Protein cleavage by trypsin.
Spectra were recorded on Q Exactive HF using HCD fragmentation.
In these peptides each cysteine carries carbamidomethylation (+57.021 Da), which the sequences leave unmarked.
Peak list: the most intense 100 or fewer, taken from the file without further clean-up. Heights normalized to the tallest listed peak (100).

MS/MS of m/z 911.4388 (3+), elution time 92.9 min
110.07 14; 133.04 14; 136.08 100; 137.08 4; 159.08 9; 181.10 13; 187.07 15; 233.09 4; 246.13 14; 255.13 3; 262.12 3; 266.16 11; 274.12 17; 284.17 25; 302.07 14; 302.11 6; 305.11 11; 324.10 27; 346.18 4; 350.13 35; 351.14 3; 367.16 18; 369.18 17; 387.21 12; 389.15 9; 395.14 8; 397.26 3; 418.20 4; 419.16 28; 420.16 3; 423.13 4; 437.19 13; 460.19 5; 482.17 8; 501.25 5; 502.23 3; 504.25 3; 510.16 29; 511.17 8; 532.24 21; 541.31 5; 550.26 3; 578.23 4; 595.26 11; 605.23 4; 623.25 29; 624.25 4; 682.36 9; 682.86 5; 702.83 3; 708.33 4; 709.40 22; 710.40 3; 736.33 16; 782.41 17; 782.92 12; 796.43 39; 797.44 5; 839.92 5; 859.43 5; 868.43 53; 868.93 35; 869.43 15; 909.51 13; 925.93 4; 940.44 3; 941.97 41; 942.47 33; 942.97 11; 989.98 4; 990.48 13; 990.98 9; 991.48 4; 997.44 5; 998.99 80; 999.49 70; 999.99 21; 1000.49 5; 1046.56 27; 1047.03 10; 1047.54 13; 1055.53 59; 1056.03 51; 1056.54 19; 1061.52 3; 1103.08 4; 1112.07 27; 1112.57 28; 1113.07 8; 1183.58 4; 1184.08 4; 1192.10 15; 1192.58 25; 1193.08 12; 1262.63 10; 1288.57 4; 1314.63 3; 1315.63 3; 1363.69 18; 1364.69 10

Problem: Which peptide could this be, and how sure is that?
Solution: DAYCLLNFGDSITTDHISPAGSIHK (99%)

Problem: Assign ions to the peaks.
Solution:
y2: 284.17
y3: 397.26
y5: 541.31
y7: 709.40
y8: 796.43
y9: 909.51
y10: 1046.56
y12: 1262.63
y13: 1363.69
y13²⁺: 682.36
y15²⁺: 782.41
y16²⁺: 839.92
y17²⁺: 868.43
y18²⁺: 941.97
y19²⁺: 998.99
y20²⁺: 1055.53
y21²⁺: 1112.07
y22²⁺: 1192.10
b2: 187.07
b3: 350.13
b4: 510.16
b5: 623.25
b6: 736.33
b8: 997.44
y2-H2O: 266.16
y17-H2O²⁺: 859.43
y19-H2O²⁺: 989.98
y19-NH3²⁺: 990.48
y20-NH3²⁺: 1047.03
y21-H2O²⁺: 1103.08
y22-NH3²⁺: 1183.58
b5-H2O: 605.23
a2: 159.08
a4: 482.17
a5: 595.26
int(CL-CO): 246.13
int(NF): 262.12
int(CL): 274.12
int(YC): 324.10
int(CLL): 387.21
int(AYC): 395.14
int(YCL): 437.19
int(CLLN): 501.25
imm(H): 110.07
imm(C(cam)): 133.04
imm(Y): 136.08
imm(Y) isotope: 137.08
b3 isotope: 351.14
b4 isotope: 511.17
b5 isotope: 624.25
y13²⁺ isotope: 682.86
y7 isotope: 710.40
y8 isotope: 797.44
y17²⁺ isotope: 868.93
y17²⁺ 2nd isotope: 869.43
y18²⁺ isotope: 942.47
y18²⁺ 2nd isotope: 942.97
y19-NH3²⁺ isotope: 990.98
y19-NH3²⁺ 2nd isotope: 991.48
y19²⁺ isotope: 999.49
y19²⁺ 2nd isotope: 999.99
y19²⁺ 3rd isotope: 1000.49
y20-NH3²⁺ isotope: 1047.54
y20²⁺ isotope: 1056.03
y20²⁺ 2nd isotope: 1056.54
y21²⁺ isotope: 1112.57
y21²⁺ 2nd isotope: 1113.07
y22-NH3²⁺ isotope: 1184.08
y13 isotope: 1364.69

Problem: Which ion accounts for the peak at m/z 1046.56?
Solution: The signal at m/z 1046.56 is annotated y10: the last 10 residues (HISPAGSIHK), charge 1+.

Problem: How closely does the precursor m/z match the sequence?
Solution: The mass error is +1.2 ppm, as the calculated m/z is 911.4377.

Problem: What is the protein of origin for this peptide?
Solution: Aconitate hydratase 1 (ACO1, Q42560), residues 668 to 692.